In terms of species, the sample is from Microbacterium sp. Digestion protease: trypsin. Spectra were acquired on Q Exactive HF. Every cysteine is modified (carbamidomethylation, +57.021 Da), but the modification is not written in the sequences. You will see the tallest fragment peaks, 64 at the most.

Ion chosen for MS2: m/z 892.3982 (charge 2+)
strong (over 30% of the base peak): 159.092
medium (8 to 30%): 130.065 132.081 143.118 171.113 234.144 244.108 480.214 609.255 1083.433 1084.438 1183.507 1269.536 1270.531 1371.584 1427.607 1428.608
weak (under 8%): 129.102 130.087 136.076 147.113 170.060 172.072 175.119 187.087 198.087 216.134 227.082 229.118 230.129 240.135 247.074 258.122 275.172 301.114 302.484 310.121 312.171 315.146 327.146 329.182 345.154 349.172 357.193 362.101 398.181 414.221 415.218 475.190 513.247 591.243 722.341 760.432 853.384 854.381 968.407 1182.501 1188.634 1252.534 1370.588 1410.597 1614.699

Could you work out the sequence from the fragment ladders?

The neutral mass of the precursor (m/z 892.3982, 2+) is 1782.782 Da.

y series from the C-terminal end, starting value H2O + H+ (19.018):
y1 147.113: +128.095 = K
y2 234.144: +87.031 = S
y3 349.172: +115.028 = D
y4 480.214: +131.042 = M
y5 609.255: +129.041 = E
y6 722.341: +113.086 = L/I
y7 853.384: +131.043 = M
y8 968.407: +115.023 = D
y9 1083.433: +115.026 = D
y10 1182.501: +99.068 = V
y11 1269.536: +87.035 = S
y12 1370.588: +101.052 = T
y13 1427.607: +57.019 = G
Remainder from the last y ion to MH+: 356.18 = a gap of unknown composition

Here is the b series, read from the N-terminus and starting from a proton (1.007):
b2 171.113: +170.106 = a gap that fits A + V, or G + L/I (order open)
b3 357.193: +186.080 = W

Putting the steps together: [gap 170.106]WGTSVDDMLEMDSK. This is not a full sequence. Mass does not tell L from I, so L stands for either.

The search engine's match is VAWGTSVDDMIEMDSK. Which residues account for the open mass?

Gap 170.106 -> VA (170.106)
Whole peptide: calculated 1782.780 Da, measured 1782.782.

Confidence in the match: 99%
Ion assignments:
- imm(W), 159.092
- y2, 234.144
- y5, 609.255
- y9, 1083.433
- b2, 171.113
- y11, 1269.536
- y10 isotope, 1183.507
- y4, 480.214
- a2, 143.118
- y13, 1427.607
- internal-WG, 244.108
- y3, 349.172
- y1-H2O, 129.102
- y10, 1182.501
- internal-AW, 258.122
- y8, 968.407
- internal-WGT, 345.154
- y6, 722.341
- y12, 1370.588
- y7 isotope, 854.381
- y7, 853.384
- y1, 147.113
- internal-AW-CO, 230.129
- internal-WGT-H2O, 327.146
- y1-NH3, 130.087
- b3, 357.193
- y2-H2O, 216.134
- internal-DDM, 362.101
- y5-H2O, 591.243
- internal-AWG, 315.146
- internal-DDMI, 475.190
- internal-DM, 247.074